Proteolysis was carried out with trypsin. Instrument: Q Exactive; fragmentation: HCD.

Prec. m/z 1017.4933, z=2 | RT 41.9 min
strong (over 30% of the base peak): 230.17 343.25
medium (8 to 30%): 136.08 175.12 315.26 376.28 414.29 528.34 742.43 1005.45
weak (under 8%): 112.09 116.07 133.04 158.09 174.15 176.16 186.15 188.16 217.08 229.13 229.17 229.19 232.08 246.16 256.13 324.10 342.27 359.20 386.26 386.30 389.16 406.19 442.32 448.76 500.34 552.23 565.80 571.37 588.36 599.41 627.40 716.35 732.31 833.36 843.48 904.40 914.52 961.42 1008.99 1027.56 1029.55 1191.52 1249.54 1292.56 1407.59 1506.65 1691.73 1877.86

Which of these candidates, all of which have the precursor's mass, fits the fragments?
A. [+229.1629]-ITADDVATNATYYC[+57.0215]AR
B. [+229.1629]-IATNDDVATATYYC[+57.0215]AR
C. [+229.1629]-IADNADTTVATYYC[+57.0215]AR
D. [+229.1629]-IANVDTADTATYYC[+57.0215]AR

The peptide is [+229.1629]-IANVDTADTATYYC[+57.0215]AR (D). Matched b and y ions: 8 for A, 11 for B, 9 for C and 20 for D.

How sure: near certain, 99%
Peak assignments:
ion	m/z
R-NH3 immonium	112.09
C(cam) immonium	133.04
Y immonium	136.08
y1-NH3	158.09
y1	175.12
internal-DT	217.08
y2-NH3	229.13
intact tag	230.17
internal-C[+57.0215]A	232.08
y2	246.16
a1	315.26
internal-YC[+57.0215]	324.10
b1	343.25
a2	386.30
y3-NH3	389.16
y3	406.19
b2	414.29
a3	500.34
b3	528.34
y4-NH3	552.23
a4	599.41
b4	627.40
y5	732.31
b5	742.43
y6	833.36
b6	843.48
y7	904.40
b7	914.52
y8	1005.45
prec-NH3(2+)	1008.99
b8	1029.55
y10	1191.52
y11	1292.56
y12	1407.59
y13	1506.65
y15	1691.73